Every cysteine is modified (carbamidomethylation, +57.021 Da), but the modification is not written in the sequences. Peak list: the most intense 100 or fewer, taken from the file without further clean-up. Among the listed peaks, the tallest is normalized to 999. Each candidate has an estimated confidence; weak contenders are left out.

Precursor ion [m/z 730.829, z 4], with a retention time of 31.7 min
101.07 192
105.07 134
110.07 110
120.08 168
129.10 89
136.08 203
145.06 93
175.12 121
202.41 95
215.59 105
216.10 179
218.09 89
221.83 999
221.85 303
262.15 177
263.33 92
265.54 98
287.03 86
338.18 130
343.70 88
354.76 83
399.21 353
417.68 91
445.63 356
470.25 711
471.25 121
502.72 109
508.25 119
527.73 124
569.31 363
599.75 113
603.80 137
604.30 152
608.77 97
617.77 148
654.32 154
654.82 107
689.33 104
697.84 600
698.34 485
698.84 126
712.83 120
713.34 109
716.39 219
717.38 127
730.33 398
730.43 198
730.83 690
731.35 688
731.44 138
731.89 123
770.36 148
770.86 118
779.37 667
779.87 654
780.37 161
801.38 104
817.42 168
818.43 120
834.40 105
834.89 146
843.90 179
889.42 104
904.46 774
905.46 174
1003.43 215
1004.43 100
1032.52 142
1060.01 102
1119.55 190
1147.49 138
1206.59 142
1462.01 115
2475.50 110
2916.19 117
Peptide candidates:
1) LSHTSSTSSDSGSQ(+0.98)YSTSSQSTFVAHSR - low
2) LSHTSSTSSDSGSQYSTSSQSTFVAHSR at M+1 - low
Either deamidation, or the instrument picked a heavier isotope.
Taxon: Homo sapiens
Measured neutral mass: 2919.287 Da
Fragment ions, taking the likeliest candidate: 101.07 imm Q, 110.07 imm H, 120.08 imm F, 136.08 imm Y, 145.06 internal SG, 175.12 y1, 216.10 internal SQ, 262.15 y2, 338.18 b3, 399.21 y3, 470.25 y4, 471.25 y4 M+1, 508.25 b5-H2O, 569.31 y5, 603.80 y11(2+), 604.30 y11(2+) M+1, 654.32 y12(2+), 654.82 y12(2+) M+1, 697.84 y13(2+), 698.34 y13(2+) M+1, 698.84 y13(2+) M+2, 716.39 y6, 717.38 y6 M+1, 730.83 parent(4+), 770.36 y14-H2O(2+), 770.86 y14-H2O(2+) M+1, 779.37 y14(2+), 779.87 y14(2+) M+1, 780.37 y14(2+) M+2, 817.42 y7, 818.43 y7 M+1, 834.89 y15-H2O(2+), 843.90 y15(2+), 904.46 y8, 905.46 y8 M+1, 1003.43 b10, 1004.43 b10 M+1, 1032.52 y9, 1119.55 y10, 1147.49 b12, 1206.59 y11

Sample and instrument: Taxonomy: Homo sapiens. Sample conditions: material: kidney tissue; method: LC-MS/MS, Q Exactive HF. Proteins were proteolysed with trypsin. Fragmentation technique: HCD.